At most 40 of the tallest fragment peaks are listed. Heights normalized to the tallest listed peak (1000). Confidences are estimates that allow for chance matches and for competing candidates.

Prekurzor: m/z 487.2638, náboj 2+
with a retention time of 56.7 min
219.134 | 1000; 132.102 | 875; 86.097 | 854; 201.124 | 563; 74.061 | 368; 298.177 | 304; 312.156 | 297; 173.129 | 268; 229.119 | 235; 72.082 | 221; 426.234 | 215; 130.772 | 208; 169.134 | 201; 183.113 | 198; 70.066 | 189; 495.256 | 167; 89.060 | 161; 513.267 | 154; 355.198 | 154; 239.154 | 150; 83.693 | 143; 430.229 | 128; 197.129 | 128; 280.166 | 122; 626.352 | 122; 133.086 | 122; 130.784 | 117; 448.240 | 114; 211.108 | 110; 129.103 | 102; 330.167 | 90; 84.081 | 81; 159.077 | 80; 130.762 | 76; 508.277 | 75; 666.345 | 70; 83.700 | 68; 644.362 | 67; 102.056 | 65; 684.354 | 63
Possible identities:
1. TQVPSLESL (85%)
2. EVTPVTGASL (5%)
3. TVQPSLESL (5%)
PTMs: none
Chemical formula: C42H72N10O16
Calculated mass: 972.5128 Da
Mass error: +0.3 ppm
Explained intensity: 68%
Cleavages seen: 5 of 8
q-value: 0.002
Species: Homo sapiens
Measured neutral mass: 972.513 Da
Labelled peaks under the best match: y2 at 219.13; y1 at 132.10; imm L/I at 86.10; y2-H2O at 201.12; a1 at 74.06; internal PSL at 298.18; b3-NH3 at 312.16; imm V at 72.08; b4 at 426.23; internal VP-CO at 169.13; imm P at 70.07; b5-H2O at 495.26; b5 at 513.27; internal VP at 197.13; internal PSL-H2O at 280.17; b6 at 626.35; y3-H2O at 330.17; imm E at 102.06

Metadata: Material from Homo sapiens was analysed. About 98 million thawed leukemic blasts were snap-frozen. MHC class I peptides were immunopurified and analysed by label-free LC-MS/MS on a Q Exactive HF, mostly in two technical replicates per sample. The peptides were not produced by a protease digestion step. Run on Q Exactive HF.